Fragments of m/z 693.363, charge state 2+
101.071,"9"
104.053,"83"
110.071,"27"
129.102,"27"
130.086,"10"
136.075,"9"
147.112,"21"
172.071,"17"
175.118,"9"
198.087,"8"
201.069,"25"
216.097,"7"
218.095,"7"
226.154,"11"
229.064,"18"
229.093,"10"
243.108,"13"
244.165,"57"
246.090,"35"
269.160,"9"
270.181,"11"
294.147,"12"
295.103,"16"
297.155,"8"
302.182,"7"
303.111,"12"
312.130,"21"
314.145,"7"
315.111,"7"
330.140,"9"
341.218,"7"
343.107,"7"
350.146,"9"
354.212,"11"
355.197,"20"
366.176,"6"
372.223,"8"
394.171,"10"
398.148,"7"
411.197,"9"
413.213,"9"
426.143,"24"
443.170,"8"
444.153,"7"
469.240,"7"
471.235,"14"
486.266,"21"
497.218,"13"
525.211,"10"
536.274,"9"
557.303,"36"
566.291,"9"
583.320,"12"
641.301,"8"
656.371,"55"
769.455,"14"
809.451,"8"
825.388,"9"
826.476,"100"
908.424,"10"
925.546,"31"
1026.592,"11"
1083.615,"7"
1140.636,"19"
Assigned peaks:
* 147.112 = y1+
* 244.165 = y2+
* 372.223 = y3+
* 486.266 = y4+
* 557.303 = y5+
* 656.371 = y6+
* 769.455 = y7+
* 826.476 = y8+
* 925.546 = y9+
* 1026.592 = y10+
* 1083.615 = y11+
* 1140.636 = y12+
* 246.090 = b2+
* 303.111 = b3+
* 129.102 = y1-H2O+
* 130.086 = y1-NH3+
* 226.154 = y2-H2O+
* 354.212 = y3-H2O+
* 355.197 = y3-NH3+
* 469.240 = y4-NH3+
* 809.451 = y8-NH3+
* 229.064 = b2-NH3+
* 343.107 = b4-NH3+
* 443.170 = b5-H2O+
* 444.153 = b5-NH3+
* 218.095 = a2+
* 172.071 = int. NG
* 198.087 = int. GGT-H2O
* 216.097 = int. GGT
* 229.093 = int. NGG
* 243.108 = int. NQ
* 270.181 = int. VGI
* 314.145 = int. ANQ
* 330.140 = int. NGGT
* 341.218 = int. GIVA
* 411.197 = int. ANQP
* 413.213 = int. VANQ
* 101.071 = imm(Q)
* 104.053 = imm(M)
Peptide call: MNGGTVGIVANQPK
Match confidence: 0.99
Modified residues: none | Monoisotopic mass: 1384.7133 Da | Backbone bonds with an ion: 12 of 13 | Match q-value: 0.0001 | Protein match: Carboxyl transferase (Cthe_0699, A3DDA5) | Location: 316-329 | Species: Acetivibrio thermocellus | Measured neutral mass: 1384.711 Da

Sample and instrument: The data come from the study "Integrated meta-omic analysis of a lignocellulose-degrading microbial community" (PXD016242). Conditions of this sample: organism: SEM1b microbial consortium (Ruminiclostridium thermocellum, Coprothermobacter proteolyticus, Methanothermobacter thermautotrophicus and others); material: cells from culture; medium: spruce cellulose medium; time: 18 h. Proteins were subjected to digestion with trypsin. Instrument and fragmentation method: Q Exactive, HCD.